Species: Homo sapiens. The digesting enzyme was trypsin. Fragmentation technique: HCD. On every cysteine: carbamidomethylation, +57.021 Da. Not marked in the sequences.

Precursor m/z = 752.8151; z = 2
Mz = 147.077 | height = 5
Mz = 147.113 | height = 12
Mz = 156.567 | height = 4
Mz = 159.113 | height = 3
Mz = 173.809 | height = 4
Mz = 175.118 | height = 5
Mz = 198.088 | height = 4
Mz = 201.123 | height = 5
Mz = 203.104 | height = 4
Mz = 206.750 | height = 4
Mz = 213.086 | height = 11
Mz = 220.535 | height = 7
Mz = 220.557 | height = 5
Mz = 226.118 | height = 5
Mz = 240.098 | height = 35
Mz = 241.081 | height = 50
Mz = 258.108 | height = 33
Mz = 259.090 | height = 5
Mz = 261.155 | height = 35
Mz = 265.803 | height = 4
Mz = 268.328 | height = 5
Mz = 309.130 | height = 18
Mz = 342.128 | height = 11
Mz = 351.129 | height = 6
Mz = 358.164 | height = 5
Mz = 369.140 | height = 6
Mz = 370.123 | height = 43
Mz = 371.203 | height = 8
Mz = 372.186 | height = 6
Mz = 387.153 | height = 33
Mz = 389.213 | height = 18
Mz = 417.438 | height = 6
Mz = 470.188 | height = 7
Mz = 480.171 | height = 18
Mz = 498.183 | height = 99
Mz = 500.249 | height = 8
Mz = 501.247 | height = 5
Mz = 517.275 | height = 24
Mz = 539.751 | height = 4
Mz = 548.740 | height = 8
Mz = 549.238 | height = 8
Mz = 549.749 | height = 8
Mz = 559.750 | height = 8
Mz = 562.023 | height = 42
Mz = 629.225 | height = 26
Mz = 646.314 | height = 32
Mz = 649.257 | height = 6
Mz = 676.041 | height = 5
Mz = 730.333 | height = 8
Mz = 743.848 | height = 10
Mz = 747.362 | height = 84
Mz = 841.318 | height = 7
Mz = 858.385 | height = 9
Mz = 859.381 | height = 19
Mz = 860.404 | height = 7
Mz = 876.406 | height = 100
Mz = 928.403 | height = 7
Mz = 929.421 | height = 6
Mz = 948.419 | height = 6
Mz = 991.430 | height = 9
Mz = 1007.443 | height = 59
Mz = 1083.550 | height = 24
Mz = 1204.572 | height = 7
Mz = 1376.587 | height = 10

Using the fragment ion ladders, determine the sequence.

A precursor at m/z 752.8151 with charge 2+ means a neutral mass of 1503.616 Da.

Reading the y ions from the C-terminus, with water plus a proton (19.018) as the start:
y1 147.113: +128.095 = K
y2 261.155: +114.042 = N
y3 389.213: +128.058 = Q
y4 517.275: +128.062 = Q
y5 646.314: +129.039 = E
y6 747.362: +101.048 = T
y7 876.406: +129.044 = E
y8 1007.443: +131.037 = M
The gap from the last y ion to the whole peptide (MH+) is 497.18, which corresponds to a gap of unknown composition

Beginning at a proton (1.007), read the b ions from the N-terminus:
b? 241.081: +240.074 = a gap of unknown composition
b? 370.123: +129.042 = E
b? 498.183: +128.060 = Q
b? 629.225: +131.042 = M

Sequence with mass gaps: {240.074}EQMETEQQNK.

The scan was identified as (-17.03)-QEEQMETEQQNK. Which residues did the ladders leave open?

240.074 = (-17.03)-QE (calculated 240.075)
Whole peptide: calculated 1503.615 Da, measured 1503.616.

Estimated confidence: very strong
Annotation: [(876.406, "y7"), (498.183, "b4"), (747.362, "y6"), (1007.443, "y8"), (241.081, "b2"), (370.123, "b3"), (261.155, "y2"), (240.098, "internal EQ-H2O"), (387.153, "internal EEQ"), (258.108, "internal EQ"), (646.314, "y5"), (629.225, "b5"), (517.275, "y4"), (859.381, "y7-NH3"), (389.213, "y3"), (480.171, "b4-H2O"), (147.113, "y1"), (213.086, "a2"), (342.128, "a3"), (858.385, "y7-H2O"), (500.249, "y4-NH3"), (730.333, "y6-NH3"), (371.203, "y3-H2O"), (470.188, "a4"), (372.186, "y3-NH3"), (369.140, "internal EEQ-H2O"), (259.090, "internal EE")]